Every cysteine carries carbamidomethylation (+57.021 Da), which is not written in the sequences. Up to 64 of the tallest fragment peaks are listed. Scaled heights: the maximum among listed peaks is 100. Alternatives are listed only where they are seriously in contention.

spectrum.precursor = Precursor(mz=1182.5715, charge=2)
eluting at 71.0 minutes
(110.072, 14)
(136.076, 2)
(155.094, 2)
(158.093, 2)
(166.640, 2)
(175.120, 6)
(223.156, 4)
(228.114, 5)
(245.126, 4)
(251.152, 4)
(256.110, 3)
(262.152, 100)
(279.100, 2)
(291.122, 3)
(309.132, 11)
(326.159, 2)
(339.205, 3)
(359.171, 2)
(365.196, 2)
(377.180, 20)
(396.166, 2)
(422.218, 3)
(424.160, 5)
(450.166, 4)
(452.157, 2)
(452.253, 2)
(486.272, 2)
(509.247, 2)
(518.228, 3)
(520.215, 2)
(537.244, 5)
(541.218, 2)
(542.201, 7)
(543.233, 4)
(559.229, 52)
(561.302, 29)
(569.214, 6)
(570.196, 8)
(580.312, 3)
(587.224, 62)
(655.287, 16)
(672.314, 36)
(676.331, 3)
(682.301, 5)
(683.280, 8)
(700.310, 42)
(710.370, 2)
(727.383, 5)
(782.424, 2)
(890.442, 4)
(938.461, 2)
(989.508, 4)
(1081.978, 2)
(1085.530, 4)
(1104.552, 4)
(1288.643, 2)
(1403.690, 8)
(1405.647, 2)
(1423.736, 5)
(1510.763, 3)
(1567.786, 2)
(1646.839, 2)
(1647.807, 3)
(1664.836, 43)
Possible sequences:
  YDGNHIPGSPLQFYVDAIN[+0.9840]SR [99%]
Chemical formula: C106H154N28O34
Calculated monoisotopic mass: 2363.1182 Da
Explained intensity: 84%
Backbone bonds with an ion: 14 of 20
Protein match: Filamin-C (FLNC, Q14315)
Residues: 1840-1860
Protein's organism: Homo sapiens
Fragment ions:
* 110.072 = imm. H
* 136.076 = imm. Y
* 158.093 = y1-NH3
* 175.120 = y1
* 223.156 = int(HI-CO)
* 245.126 = y2-NH3
* 251.152 = int(HI)
* 262.152 = y2
* 279.100 = b2
* 309.132 = int(GNH)
* 339.205 = int(PLQ)
* 359.171 = y3-H2O
* 365.196 = int(NHI)
* 377.180 = y3
* 422.218 = int(GNHI)
* 424.160 = int(DGNH)
* 450.166 = b4
* 452.253 = int(PGSPL)
* 486.272 = int(PLQF)
* 559.229 = a5
* 561.302 = y5
* 569.214 = b5-H2O
* 570.196 = b5-NH3
* 580.312 = int(PGSPLQ)
* 587.224 = b5
* 672.314 = a6
* 676.331 = y6
* 682.301 = b6-H2O
* 683.280 = b6-NH3
* 700.310 = b6
* 938.461 = y8
* 1085.530 = y9
* 1423.736 = y12
* 1510.763 = y13
* 1567.786 = y14
* 1646.839 = y15-H2O
* 1647.807 = y15-NH3
* 1664.836 = y15

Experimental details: Taxonomy: Homo sapiens. Protein digestion was performed with trypsin. Peptides were fragmented with HCD.